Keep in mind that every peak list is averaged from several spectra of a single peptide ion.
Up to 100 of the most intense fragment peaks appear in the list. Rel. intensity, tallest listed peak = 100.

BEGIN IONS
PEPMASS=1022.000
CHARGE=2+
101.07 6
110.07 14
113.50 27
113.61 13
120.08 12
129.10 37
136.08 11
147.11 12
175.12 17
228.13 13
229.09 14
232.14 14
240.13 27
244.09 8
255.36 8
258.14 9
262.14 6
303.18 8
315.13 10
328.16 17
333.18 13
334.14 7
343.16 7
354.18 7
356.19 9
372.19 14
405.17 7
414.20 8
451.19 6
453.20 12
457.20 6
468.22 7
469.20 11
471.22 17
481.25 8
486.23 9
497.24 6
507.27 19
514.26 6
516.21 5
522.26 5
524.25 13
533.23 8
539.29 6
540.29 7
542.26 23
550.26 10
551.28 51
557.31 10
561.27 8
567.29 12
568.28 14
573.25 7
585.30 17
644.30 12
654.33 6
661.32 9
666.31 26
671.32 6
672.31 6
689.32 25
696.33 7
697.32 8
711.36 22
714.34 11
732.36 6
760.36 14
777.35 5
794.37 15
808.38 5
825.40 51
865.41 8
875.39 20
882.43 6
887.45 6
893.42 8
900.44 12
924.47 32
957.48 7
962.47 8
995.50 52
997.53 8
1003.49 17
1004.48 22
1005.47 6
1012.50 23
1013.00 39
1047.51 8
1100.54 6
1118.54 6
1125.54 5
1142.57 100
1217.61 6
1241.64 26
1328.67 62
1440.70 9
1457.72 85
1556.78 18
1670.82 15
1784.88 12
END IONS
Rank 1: EKNN[+0.9840]VESVFAVNGFGFAGR (85%); EKN[+0.9840]NVESVFAVNGFGFAGR (15%)
Too few site-determining ions to place the modification firmly.
Elemental formula: C91H135N25O29
Calculated monoisotopic mass: 2041.9858 Da
Protein: Multidrug efflux pump subunit AcrB (acrB, P31224)
Taxon: Escherichia coli
Order not shown by the fragments: G15-F16
Ions assigned (first sequence): y(1) = 175.12 | y(2) = 232.14 | y(3) = 303.18 | y(5) = 507.27 | y(6) = 654.33 | y(7) = 711.36 | y(8) = 825.40 | y(9) = 924.47 | y(10) = 995.50 | y(11) = 1142.57 | y(12) = 1241.64 | y(13) = 1328.67 | y(14) = 1457.72 | y(15) = 1556.78 | y(17)++ = 893.42 | y(18)++ = 957.48 | b(2) = 258.14 | b(3) = 372.19 | y(8)-NH3 = 808.38 | y(11)-NH3 = 1125.54 | y(14)-NH3 = 1440.70 | b(2)-H2O = 240.13 | b(3)-H2O = 354.18 | b(4)-H2O = 469.20 | b(5)-H2O = 568.28 | b(6)-H2O = 697.32 | b(14)-NH3++ = 760.36 | parent-H2O++ = 1013.00 | imm F = 120.08

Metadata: The sample analysed here came from Escherichia coli. Dissociation method: HCD.